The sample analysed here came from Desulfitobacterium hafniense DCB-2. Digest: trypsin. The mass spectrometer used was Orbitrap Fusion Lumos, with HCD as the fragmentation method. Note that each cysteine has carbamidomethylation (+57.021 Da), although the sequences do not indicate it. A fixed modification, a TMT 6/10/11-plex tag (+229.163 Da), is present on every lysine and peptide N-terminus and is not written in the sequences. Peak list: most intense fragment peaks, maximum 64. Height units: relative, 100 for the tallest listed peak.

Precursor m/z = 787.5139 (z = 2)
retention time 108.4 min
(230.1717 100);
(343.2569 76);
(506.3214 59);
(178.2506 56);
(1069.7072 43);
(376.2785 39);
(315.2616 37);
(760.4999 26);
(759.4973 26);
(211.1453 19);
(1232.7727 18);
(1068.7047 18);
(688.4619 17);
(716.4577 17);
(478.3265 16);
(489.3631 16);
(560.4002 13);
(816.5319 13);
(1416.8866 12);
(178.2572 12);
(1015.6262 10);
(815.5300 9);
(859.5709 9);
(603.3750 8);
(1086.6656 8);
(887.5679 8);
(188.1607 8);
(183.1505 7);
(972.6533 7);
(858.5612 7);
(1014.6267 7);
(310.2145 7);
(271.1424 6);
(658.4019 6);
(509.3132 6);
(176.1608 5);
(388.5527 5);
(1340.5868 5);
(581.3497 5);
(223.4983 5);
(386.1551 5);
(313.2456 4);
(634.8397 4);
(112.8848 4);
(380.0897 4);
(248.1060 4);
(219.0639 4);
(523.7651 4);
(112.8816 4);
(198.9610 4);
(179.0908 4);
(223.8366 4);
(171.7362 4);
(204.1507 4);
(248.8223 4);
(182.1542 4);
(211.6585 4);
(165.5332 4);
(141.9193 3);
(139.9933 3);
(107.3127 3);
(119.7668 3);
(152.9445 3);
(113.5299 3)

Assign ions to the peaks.
int PL-CO	183.1505
int PL	211.1453
whole tag	230.1717
int AQA	271.1424
int PLV	310.2145
a1	315.2616
b1	343.2569
y1	376.2785
a2	478.3265
y2	489.3631
b2	506.3214
int PLVAQ	509.3132
y3	560.4002
b3	603.3750
y4	688.4619
b4	716.4577
y5	759.4973
b5	815.5300
y6	858.5612
b7	1014.6267
y8	1068.7047

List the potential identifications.
LYPLVAQAIK [0.99]